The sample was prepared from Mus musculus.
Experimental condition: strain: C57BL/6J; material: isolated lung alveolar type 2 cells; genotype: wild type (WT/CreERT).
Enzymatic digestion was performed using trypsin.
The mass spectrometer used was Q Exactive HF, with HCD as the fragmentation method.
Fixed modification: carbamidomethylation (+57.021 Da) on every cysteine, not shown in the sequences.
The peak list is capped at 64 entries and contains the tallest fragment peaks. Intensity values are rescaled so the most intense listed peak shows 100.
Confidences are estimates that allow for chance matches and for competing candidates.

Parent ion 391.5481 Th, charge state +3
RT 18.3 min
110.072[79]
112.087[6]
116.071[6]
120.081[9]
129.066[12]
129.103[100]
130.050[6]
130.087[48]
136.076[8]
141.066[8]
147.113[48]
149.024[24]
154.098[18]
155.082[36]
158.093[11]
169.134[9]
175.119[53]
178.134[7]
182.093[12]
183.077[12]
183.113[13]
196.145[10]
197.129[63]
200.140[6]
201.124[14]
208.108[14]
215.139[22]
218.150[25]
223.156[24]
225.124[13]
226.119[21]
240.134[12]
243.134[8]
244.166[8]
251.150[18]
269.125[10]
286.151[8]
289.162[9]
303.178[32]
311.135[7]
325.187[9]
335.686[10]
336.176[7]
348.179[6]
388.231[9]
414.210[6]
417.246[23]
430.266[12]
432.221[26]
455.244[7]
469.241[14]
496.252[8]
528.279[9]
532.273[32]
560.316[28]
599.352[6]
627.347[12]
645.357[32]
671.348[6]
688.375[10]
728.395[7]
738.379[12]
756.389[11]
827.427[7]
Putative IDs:
#1 ELELQKEQR (confidence 0.90)
Chemical formula: C49H85N15O18; Error: +2.4 ppm; Intensity explained: 21%; Neutral mass: 1171.622 Da; Residues whose order the peaks leave open: E1-L2, E3-L4
Interpreted peaks: y1 +R (175.119), y2 +Q (303.178), y3 +E (432.221), y4 +K (560.316), y5 +Q (688.375), b2 +EL (243.134), y1-NH3 (158.093), y2-NH3 (286.151), y3-H2O (414.210), y5-NH3 (671.348), y5-H2O(2+) (335.686), y5-NH3(2+) (336.176), b2-H2O (225.124), a2 (215.139), imm. R-NH3 (112.087)